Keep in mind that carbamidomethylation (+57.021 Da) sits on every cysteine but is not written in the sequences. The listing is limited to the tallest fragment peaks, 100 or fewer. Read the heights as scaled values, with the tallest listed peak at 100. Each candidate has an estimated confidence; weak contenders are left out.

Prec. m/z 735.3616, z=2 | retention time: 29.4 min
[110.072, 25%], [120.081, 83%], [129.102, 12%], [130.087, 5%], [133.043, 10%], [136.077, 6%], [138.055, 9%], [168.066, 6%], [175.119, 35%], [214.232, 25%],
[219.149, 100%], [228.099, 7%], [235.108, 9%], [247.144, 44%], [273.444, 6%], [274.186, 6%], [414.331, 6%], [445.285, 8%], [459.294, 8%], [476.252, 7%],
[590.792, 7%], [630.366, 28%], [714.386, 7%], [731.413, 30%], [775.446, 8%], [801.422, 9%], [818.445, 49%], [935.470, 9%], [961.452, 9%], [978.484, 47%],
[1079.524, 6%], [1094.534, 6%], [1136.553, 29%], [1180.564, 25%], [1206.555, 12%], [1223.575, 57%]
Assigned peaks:
mz,ion
175.119,y1+
274.186,y2+
445.285,y3+
630.366,y5+
731.413,y6+
818.445,y7+
978.484,y8+
1079.524,y9+
1136.553,y10+
1223.575,y11+
247.144,b2+
714.386,y6-NH3+
801.422,y7-NH3+
961.452,y8-NH3+
1206.555,y11-NH3+
219.149,a2+
235.108,int FS
120.081,imm(F)
133.043,imm(C(cam))
Proposed peptide: VFSGTCSTGQK[Carbamyl]VR
Conf.: 0.90
Modified residues: carbamylation on K11; Precursor error: -0.4 ppm; Matched intensity: 77%; Bonds covered: 10 of 12; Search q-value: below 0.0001; Neutral mass: 1468.709 Da

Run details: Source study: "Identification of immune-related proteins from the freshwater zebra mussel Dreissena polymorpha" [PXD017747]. The sample is from Dreissena polymorpha. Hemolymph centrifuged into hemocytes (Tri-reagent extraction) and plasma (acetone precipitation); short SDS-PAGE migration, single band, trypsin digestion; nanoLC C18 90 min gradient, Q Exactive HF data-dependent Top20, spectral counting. Proteins were subjected to digestion with trypsin. The mass spectrometer was Q Exactive HF.